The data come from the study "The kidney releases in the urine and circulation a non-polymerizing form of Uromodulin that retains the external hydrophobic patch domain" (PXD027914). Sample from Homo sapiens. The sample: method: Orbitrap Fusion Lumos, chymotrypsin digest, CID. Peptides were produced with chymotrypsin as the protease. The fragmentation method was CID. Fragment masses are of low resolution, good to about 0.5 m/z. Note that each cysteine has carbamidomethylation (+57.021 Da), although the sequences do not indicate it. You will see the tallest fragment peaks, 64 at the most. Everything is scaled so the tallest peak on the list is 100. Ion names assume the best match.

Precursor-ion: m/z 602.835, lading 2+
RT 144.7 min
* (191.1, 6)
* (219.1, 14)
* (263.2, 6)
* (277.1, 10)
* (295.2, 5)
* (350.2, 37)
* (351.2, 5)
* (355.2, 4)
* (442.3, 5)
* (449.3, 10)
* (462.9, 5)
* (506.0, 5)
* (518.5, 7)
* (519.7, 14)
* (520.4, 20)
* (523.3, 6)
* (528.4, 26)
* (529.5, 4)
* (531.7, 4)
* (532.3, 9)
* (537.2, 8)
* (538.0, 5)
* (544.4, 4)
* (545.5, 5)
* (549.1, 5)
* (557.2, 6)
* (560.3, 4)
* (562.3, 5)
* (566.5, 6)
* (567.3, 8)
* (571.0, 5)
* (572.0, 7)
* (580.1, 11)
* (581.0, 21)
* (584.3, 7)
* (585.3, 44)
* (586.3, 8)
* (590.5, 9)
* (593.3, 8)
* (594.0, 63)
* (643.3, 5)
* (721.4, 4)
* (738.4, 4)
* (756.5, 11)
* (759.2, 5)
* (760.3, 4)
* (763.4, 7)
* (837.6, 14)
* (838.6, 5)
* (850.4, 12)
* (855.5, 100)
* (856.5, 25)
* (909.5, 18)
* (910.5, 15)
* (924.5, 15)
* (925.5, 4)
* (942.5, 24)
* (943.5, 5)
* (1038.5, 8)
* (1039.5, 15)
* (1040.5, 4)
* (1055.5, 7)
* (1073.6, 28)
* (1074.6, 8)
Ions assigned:
  263.2 y2
  350.2 y3
  449.3 y4
  562.3 y5
  763.4 y8
  850.4 y9
  355.2 b4
  442.3 b5
  643.3 b8
  756.5 b9
  855.5 b10
  942.5 b11
  1073.6 b12
  544.4 y5-H2O
  738.4 b9-H2O
  837.6 b10-H2O
  924.5 b11-H2O
  1055.5 b12-H2O
  594.0 precursor-H2O 2+
  351.2 y3 13C
  838.6 b10-H2O 13C
  856.5 b10 13C
  925.5 b11-H2O 13C
  943.5 b11 13C
  1074.6 b12 13C
Suggested sequence: ALGLSGGSLVSML
Assignment confidence: 0.99
PTMs: none
Elemental formula: C52H93N13O17S
Calculated mass: 1203.6533 Da
Matched intensity: 52%
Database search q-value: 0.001
From protein: 6-phosphogluconolactonase (PGLS, O95336)
Location: 42-54
Taxon: Homo sapiens
Order not fixed by the main ion series: A1-L4, G6-S8